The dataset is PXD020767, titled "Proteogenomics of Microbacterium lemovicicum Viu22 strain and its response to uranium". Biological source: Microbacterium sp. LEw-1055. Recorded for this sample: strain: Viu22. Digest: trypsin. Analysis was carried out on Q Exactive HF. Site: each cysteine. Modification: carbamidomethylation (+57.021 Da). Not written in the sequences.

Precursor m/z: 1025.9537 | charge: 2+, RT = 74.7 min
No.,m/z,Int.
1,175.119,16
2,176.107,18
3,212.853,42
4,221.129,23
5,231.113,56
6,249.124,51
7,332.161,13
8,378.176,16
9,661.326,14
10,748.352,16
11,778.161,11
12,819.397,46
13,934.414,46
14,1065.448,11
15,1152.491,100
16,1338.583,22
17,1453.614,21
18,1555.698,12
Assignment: FTFTTDSVSMDASGTEQAR [99%]
Mods: none
Intensity explained: 82%
Cleavages seen: 10 of 18
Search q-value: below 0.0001
Observed mass: 2049.893 Da
Residues the ladder does not order: F1-T2, F3-T5, S7-V8, G14-A18
Peak identities: [(175.12, "y1"), (221.13, "a2"), (231.11, "b2-H2O"), (249.12, "b2"), (378.18, "b3-H2O"), (661.33, "y6"), (748.35, "y7"), (819.40, "y8"), (934.41, "y9"), (1065.45, "y10"), (1152.49, "y11"), (1338.58, "y13"), (1453.61, "y14")]